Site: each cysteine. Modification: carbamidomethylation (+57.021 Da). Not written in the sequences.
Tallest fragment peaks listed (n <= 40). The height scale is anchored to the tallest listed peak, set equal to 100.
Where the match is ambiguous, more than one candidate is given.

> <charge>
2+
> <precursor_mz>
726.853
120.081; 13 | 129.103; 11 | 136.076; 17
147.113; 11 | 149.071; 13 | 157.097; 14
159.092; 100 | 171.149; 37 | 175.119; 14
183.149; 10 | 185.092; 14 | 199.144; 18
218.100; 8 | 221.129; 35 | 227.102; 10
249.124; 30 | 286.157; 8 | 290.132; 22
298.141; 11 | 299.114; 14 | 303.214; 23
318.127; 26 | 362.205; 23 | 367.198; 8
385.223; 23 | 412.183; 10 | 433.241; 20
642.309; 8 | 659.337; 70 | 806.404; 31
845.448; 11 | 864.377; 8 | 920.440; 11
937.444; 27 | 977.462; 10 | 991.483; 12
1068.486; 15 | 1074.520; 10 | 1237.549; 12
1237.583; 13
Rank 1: VVWMMFPEANTK
Confidence in the match: 0.99
Source protein: N-like protein (A0A2L1K0W3)
Marked peaks: {"159.092": "imm. W", "659.337": "y6", "171.149": "a2", "806.404": "y7", "937.444": "y8", "318.127": "int. WM", "362.205": "y3", "385.223": "b3", "290.132": "int. WM-28", "433.241": "y4", "199.144": "b2", "1068.486": "y9", "120.081": "imm. F", "1237.549": "y10-17", "129.103": "y1-18", "147.113": "y1", "298.141": "int. PEA", "412.183": "int. PEAN", "227.102": "int. PE", "642.309": "y6-17", "286.157": "int. VW"}

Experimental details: Species in the dataset: Spodoptera frugiperda and Trichoplusia ni. Conditions of this sample: strain: Sf21; material: cells; extract: tryptic peptides, high pH reversed-phase prefractionated; method: MaxQuant Andromeda peak list, HCD FTMS. The proteins underwent trypsin digestion. The peak lists were processed by MaxQuant, which moves fragments of known charge to their 1+ m/z.